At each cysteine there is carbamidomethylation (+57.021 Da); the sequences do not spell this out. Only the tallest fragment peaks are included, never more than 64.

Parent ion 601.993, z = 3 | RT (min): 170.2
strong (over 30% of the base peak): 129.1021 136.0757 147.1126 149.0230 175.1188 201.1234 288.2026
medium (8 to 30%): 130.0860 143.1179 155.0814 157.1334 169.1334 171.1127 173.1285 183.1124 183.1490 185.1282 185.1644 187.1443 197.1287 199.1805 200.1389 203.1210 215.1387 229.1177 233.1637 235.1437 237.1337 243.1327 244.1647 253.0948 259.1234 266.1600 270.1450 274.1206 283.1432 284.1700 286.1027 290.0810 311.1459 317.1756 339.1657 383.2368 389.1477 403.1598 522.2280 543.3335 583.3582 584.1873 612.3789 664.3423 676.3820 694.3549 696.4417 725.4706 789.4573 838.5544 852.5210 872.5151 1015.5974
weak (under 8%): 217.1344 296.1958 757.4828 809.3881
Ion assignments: 147.11 -> y1 | 284.17 -> y2 | 383.24 -> y3 | 583.36 -> y5 | 696.44 -> y6 | 852.52 -> y8 | 1015.60 -> y9 | 129.10 -> y1-H2O | 130.09 -> y1-NH3 | 266.16 -> y2-H2O | 270.15 -> b3-H2O | 389.15 -> internal CEV | 136.08 -> Imm-Y
Proposed peptide: SSILCEVYGVLTVVHK
Confidence: very likely, 85%
Runners-up: another sequence or form - long shot, 15%
Chemical formula: C81H134N20O24S
Calculated mass: 1802.9601 Da
Bond coverage: 7 of 15
Source protein: Late endosomal/lysosomal adaptor and MAPK and MTOR activator 5 (A0A3Q0KVC2)

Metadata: The sample is from Schistosoma mansoni. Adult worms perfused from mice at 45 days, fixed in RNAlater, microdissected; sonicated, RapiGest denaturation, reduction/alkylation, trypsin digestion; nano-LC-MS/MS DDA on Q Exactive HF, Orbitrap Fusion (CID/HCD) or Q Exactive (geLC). Sample conditions: material: male posterior third (back end); time: adult, 45 days after mouse infection; sex: male. enzyme=trypsin.